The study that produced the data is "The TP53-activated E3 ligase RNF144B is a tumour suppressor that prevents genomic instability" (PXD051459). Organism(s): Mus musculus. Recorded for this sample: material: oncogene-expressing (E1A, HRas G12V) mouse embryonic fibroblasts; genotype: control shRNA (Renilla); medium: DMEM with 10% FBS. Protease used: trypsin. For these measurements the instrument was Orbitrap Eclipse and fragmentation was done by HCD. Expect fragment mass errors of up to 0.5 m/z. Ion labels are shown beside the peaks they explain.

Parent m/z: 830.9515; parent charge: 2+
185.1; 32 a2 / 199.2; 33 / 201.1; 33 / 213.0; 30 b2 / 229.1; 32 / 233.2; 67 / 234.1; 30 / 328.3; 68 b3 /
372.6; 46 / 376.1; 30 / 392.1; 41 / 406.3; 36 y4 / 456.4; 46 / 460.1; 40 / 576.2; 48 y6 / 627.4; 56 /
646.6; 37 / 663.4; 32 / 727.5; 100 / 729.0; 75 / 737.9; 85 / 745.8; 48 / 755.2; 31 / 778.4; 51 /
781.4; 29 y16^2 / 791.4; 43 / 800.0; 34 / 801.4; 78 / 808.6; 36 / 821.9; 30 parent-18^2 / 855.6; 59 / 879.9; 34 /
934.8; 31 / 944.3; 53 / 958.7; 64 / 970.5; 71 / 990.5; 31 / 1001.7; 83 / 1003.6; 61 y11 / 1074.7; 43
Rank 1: VLDLGC(cam)GSGLLGITASK 0.90
Elemental formula: C71H125N19O24S | Calculated monoisotopic mass: 1659.8866 Da | Precursor error: +1.1 ppm | Share of listed intensity explained: 18% | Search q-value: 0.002 | Precursor neutral mass: 1659.888 Da